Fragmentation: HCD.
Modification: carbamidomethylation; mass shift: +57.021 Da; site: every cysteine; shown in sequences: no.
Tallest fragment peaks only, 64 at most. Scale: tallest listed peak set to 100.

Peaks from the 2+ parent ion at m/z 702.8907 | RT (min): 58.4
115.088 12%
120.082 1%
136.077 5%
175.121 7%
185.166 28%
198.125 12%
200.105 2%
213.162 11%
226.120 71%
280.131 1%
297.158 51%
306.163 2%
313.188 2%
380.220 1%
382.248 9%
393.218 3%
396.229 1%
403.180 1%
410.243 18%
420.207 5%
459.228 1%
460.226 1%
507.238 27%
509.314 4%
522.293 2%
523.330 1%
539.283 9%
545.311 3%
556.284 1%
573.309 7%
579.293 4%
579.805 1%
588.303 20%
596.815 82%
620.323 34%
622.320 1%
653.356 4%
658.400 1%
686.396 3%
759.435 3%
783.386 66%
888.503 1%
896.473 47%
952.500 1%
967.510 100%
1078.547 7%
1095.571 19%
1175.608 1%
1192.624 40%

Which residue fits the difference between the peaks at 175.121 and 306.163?
The spacing of 131.042 matches methionine (M), whose residue mass is 131.040.

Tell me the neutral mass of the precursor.
1403.767 Da, found by subtracting 1.00728 from the m/z and multiplying the difference by 2.

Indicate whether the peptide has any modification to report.
No, nothing to report.

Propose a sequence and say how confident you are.
- VLPQALYLSNMR (confidence 0.99)

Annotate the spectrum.
967.510 y8 | 596.815 y10^2 | 226.120 internal PQ | 783.386 y6 | 297.158 internal PQA | 896.473 y7 | 1192.624 y10 | 620.323 y5 | 185.166 a2 | 507.238 y4 | 588.303 y10-NH3^2 | 1095.571 y9 | 410.243 internal LPQA | 198.125 internal PQ-CO | 213.162 b2 | 539.283 y9-H2O^2 | 1078.547 y9-NH3 | 175.121 y1 | 573.309 internal PQALY | 136.077 Imm-Y | 420.207 y3 | 653.356 y11^2 | 509.314 b5 | 686.396 internal PQALYL | 306.163 y2 | 200.105 internal QA | 313.188 internal QAL | 403.180 y3-NH3

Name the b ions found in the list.
b2 and b5.

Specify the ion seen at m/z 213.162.
m/z 213.162 represents b2, namely the first 2 residues (VL), charge 1+.

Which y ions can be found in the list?
y1, y2, y3, y4, y5, y6, y7, y8, y9, y10 and y11.

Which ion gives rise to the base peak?
The annotation at m/z 967.510 is y8, which stands for the last 8 residues (ALYLSNMR), charge 1+.